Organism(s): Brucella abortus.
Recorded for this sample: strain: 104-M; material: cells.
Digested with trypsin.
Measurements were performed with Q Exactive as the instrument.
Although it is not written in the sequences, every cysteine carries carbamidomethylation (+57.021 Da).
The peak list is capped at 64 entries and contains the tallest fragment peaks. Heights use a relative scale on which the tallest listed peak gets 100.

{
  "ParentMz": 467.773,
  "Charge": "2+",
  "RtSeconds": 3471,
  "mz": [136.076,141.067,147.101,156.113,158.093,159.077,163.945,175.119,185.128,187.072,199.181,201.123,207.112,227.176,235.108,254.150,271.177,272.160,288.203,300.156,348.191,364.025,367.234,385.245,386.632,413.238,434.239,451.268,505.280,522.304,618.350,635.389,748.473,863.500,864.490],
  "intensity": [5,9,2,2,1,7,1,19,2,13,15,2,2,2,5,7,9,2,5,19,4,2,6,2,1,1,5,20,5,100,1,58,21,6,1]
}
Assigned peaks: {"y1 +R": 175.119, "y2 +L": 288.203, "y3 +Y": 451.268, "y4 +A": 522.304, "y5 +I": 635.389, "y6 +L": 748.473, "y7 +D": 863.500, "b2 +AD": 187.072, "b3 +L": 300.156, "b4 +I": 413.238, "y1-NH3": 158.093, "y2-NH3": 271.177, "y3-NH3": 434.239, "y4-NH3": 505.280, "a2": 159.077, "a3": 272.160, "a4": 385.245, "internal IA": 185.128, "internal LI-CO": 199.181, "internal AY-CO": 207.112, "internal LI": 227.176, "internal AY": 235.108, "internal IAY": 348.191, "imm. Y": 136.076}
Call: ADLIAYLR
Certainty: 99%
Modified residues: none; Elemental formula: C43H71N11O12; Theoretical neutral mass: 933.5284 Da; Bonds covered: 7 of 7; Residues whose order the peaks leave open: none